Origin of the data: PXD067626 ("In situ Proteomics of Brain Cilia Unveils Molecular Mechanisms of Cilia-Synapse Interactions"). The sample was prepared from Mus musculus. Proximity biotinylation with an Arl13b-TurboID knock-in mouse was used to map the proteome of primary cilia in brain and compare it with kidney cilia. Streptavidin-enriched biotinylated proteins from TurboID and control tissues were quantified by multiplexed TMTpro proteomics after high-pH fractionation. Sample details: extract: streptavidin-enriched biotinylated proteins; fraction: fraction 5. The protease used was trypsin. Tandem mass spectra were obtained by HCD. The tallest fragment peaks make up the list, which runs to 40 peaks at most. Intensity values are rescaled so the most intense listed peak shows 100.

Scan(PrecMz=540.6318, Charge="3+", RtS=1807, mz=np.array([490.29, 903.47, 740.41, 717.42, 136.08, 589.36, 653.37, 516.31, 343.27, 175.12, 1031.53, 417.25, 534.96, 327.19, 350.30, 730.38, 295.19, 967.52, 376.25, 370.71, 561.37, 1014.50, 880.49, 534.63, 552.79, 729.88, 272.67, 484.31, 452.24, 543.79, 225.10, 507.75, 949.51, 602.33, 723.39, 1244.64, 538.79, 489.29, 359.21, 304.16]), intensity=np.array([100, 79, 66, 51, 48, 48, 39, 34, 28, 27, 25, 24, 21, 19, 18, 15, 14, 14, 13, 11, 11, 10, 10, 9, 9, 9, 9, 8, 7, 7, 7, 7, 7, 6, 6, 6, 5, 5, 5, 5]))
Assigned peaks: 175.12 (y1 +R) | 304.16 (y2 +E) | 417.25 (y3 +L) | 516.31 (y4 +V) | 653.37 (y5 +H) | 327.19 (y5++) | 740.41 (y6 +S) | 370.71 (y6++) | 903.47 (y7 +Y) | 452.24 (y7++) | 1031.53 (y8 +Q) | 1244.64 (y10 +NV) | 376.25 (b1 +(tmtpro)-A) | 490.29 (b2 +N) | 589.36 (b3 +V) | 717.42 (b4 +Q) | 880.49 (b5 +Y) | 967.52 (b6 +S) | 552.79 (b7++ +H) | 602.33 (b8++ +V) | 723.39 (b10++ +LE) | 1014.50 (y8-NH3) | 507.75 (y8-NH3++) | 949.51 (b6-H2O) | 543.79 (b7-H2O++) | 561.37 (a3) | 534.63 (precursor-H2O+++) | 534.96 (precursor-NH3+++) | 225.10 (int(SH)) | 136.08 (Imm-Y)
Putative IDs: {"(tmtpro)-ANVQYSHVLER": 0.99}
Theoretical neutral mass: 1618.8752 Da
Mass error: -1.0 ppm
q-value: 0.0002
Measured neutral mass: 1618.874 Da
Residues whose order the peaks leave open: none